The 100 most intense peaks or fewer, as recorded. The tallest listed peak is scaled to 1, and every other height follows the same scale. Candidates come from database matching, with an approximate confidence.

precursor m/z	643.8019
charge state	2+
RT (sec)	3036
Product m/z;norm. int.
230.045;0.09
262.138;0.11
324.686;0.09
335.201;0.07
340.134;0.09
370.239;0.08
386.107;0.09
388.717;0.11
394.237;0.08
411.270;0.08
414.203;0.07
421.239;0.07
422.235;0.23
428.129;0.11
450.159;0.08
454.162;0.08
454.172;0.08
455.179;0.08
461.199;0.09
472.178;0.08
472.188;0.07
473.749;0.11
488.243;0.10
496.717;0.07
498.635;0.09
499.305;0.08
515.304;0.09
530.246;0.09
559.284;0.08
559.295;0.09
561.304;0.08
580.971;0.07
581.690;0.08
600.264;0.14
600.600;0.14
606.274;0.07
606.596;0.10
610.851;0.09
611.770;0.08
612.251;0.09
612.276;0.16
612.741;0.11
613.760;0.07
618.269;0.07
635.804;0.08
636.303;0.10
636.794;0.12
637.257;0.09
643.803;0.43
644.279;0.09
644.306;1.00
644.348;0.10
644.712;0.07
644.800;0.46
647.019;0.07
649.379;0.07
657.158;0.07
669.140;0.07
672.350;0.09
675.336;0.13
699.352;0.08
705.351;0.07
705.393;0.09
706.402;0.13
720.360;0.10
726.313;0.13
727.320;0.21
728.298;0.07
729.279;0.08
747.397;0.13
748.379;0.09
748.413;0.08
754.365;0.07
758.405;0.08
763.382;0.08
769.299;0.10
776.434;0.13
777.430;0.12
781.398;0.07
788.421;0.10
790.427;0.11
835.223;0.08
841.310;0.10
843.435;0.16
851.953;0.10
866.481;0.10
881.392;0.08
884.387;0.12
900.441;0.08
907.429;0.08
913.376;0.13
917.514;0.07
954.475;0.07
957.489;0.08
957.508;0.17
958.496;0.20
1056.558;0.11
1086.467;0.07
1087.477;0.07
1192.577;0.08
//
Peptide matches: no confident match
Observed mass: 1285.589 Da

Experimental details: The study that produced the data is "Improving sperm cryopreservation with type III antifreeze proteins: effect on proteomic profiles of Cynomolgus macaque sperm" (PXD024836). Experimental condition: organism: Macaca fascicularis; material: sperm. enzyme=trypsin. Instrument = timsTOF Pro.